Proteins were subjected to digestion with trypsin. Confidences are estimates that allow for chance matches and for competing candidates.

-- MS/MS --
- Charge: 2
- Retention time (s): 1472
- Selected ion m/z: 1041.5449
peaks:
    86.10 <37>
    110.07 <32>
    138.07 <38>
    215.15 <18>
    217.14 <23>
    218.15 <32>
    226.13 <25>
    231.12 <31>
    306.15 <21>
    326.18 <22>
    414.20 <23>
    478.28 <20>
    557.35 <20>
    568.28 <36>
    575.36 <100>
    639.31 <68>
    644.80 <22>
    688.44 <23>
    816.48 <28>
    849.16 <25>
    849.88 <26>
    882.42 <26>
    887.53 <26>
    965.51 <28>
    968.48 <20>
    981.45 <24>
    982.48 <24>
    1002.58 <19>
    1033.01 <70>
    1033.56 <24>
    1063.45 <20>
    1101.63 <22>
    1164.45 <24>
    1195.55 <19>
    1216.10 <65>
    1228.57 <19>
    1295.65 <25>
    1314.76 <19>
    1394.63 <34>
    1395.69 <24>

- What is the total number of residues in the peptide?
  20 residues in total.

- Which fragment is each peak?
  - y2 +AK, 218.15
- y5 +PFL, 575.36
- y6 +I, 688.44
- y8 +GA, 816.48
- y9 +A, 887.53
- y10 +D, 1002.58
- y11 +V, 1101.63
- y13 +NV, 1314.76
- b5, 568.28
- b6 +A, 639.31
- b8 +EN, 882.42
- b9 +V, 981.45
- b11 +VD, 1195.55
- b14 +AGA, 1394.63
- b19^2, 968.48
- a1, 110.07
- prec-17^2, 1033.01
- int. AENV, 414.20
- Imm-L/I, 86.10

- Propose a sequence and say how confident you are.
  1. HSTELAENVVDAGAIPFLAK (0.99)

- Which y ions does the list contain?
  y2, y5, y6, y8, y9, y10, y11 and y13.

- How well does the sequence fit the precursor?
  The calculated m/z comes out at 1041.5469, for an error of -2.0 ppm.